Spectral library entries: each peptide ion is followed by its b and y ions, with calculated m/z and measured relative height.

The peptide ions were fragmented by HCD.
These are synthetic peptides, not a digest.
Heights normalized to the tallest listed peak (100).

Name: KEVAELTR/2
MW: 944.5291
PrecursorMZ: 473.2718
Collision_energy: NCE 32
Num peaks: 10
175.119 9 y1
258.145 7 b2
276.167 3 y2
357.213 5 b3
389.251 12 y3
518.293 14 y4
589.330 52 y5
670.377 2 b6
688.399 100 y6
817.441 95 y7

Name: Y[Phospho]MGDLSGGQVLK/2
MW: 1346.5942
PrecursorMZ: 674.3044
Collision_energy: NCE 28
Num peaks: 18
147.113 12 y1
260.197 9 y2
301.187 30 y6++
359.265 4 y3
375.077 22 b2
432.099 2 b3
487.324 1 y4
544.345 2 y5
547.126 11 b4
552.790 4 y11++
601.367 24 y6
660.210 2 b5
688.399 55 y7
801.483 29 y8
916.510 13 y9
973.531 100 y10
1088.412 4 b10
1104.572 4 y11

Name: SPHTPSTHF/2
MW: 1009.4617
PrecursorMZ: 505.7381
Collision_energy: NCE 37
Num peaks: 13
166.086 23 y1
185.092 20 b2
303.145 72 y2
304.145 55 b6++
322.151 43 b3
404.193 19 y3
413.696 25 y7++
423.199 36 b4
462.222 13 y8++
491.225 11 y4
588.278 100 y5
689.325 38 y6
826.384 18 y7

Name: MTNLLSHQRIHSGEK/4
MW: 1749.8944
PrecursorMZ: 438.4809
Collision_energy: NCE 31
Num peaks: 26
147.113 23 y1
233.095 8 b2
276.155 3 y2
333.177 6 y3
347.138 3 b3
364.528 3 y9+++
393.539 8 y10+++
413.730 1 y7++
420.209 17 y4
431.234 9 y11+++
460.222 2 b4
468.928 12 y12+++
477.759 12 y8++
506.943 8 y13+++
540.625 14 y14+++
546.289 29 y9++
557.268 7 y5
589.805 92 y10++
646.347 100 y11++
670.352 4 y6
702.889 53 y12++
738.380 2 b13++
759.910 16 y13++
826.453 3 y7
954.512 5 y8
1091.570 1 y9

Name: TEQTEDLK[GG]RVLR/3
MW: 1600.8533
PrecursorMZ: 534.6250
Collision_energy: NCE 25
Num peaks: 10
175.119 1 y1
231.098 24 b2
359.156 3 b3
449.801 6 y6++
460.204 2 b4
507.314 5 y7++
571.836 13 y8++
622.359 40 y9++
686.389 100 y10++
750.910 12 y11++

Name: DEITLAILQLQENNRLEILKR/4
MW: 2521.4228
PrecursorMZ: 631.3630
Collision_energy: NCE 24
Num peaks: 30
175.119 3 y1
245.077 100 b2
358.161 20 b3
459.209 15 b4
464.309 2 y7++
509.298 6 y12+++
521.330 3 y8++
529.382 2 y4
551.985 7 y13+++
572.293 3 b5
578.352 7 y9++
589.679 27 y14+++
627.374 30 y15+++
642.873 15 y10++
643.330 10 b6
651.053 58 y16+++
688.748 41 y17+++
706.902 41 y11++
722.430 88 y18+++
756.414 7 b7
760.125 51 y19+++
763.444 50 y12++
771.509 1 y6
827.473 56 y13++
869.498 2 b8
884.015 58 y14++
940.557 27 y15++
976.076 34 y16++
1032.618 10 y17++
1083.142 3 y18++

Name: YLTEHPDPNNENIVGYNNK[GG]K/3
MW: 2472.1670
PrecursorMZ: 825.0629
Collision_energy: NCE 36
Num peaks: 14
147.113 15 y1
277.155 37 b2
389.251 60 y2
503.294 37 y3
617.337 48 y4
644.304 54 b5
655.786 14 b11++
780.400 28 y5
837.421 100 y6
856.384 77 b7
936.490 76 y7
1067.479 42 b9
1181.522 17 b10
1424.608 47 b12